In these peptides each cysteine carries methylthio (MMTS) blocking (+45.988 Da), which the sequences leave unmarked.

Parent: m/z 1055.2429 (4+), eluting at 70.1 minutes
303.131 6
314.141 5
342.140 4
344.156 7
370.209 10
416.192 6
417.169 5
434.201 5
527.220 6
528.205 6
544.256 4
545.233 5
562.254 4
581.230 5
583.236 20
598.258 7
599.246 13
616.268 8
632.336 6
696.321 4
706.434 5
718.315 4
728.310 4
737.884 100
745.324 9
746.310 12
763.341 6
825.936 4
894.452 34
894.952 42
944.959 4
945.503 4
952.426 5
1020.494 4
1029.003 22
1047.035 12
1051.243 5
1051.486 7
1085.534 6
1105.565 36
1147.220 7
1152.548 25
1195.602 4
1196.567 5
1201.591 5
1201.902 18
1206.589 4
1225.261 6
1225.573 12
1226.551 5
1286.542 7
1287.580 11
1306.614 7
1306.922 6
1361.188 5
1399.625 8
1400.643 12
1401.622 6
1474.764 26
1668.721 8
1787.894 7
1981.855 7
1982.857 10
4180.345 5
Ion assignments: y(5) at 632.336; y(9) at 1105.565; y(13) at 1474.764; y(13)++ at 737.884; y(16) +PTD at 1787.894; y(16)++ at 894.452; y(19)++ +PGD at 1029.003; y(20)++ +L at 1085.534; y(30)+++ at 1152.548; y(32)+++ +AF at 1225.261; b(3) +SNT at 303.131; b(5) +GG at 417.169; b(6) +Q at 545.233; b(7) +A at 616.268; b(8) +F at 763.341; y(19)-NH3++ at 1020.494; b(4)-H2O at 342.140; b(6)-H2O at 527.220; b(6)-NH3 at 528.205; b(7)-H2O at 598.258; b(7)-NH3 at 599.246; b(8)-H2O at 745.324; b(8)-NH3 at 746.310; int(TGGQ) at 344.156; int(PGSK) at 370.209; int(PGDPTD) at 583.236; y(16)++ M+1 at 894.952
Matches:
  SNTGGQAFPQCVFDHWQVLPGDPTDPGSKPYNVVQETR (0.90)
Modifications: only the fixed ones
Molecular formula: C185H273N51O59S2
Theoretical neutral mass: 4216.9371 Da
Precursor mass error: +1.3 ppm
Intensity explained: 65%
Backbone bonds with an ion: 11 of 37
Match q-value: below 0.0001
From protein: Translation elongation factor 2 (LOC103518196, A0A1S3DI48)
Residues: 783-820
Measured neutral mass: 4216.942 Da
Order not fixed by the main ion series: S1-T3, P9-V18, P20-D22, P23-D25, P26-K29, P30-V33, V34-R38

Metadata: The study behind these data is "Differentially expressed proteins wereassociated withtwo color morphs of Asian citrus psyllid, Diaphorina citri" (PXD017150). The sample was obtained from Diaphorina citri. Cleaved with trypsin. Run on Q Exactive.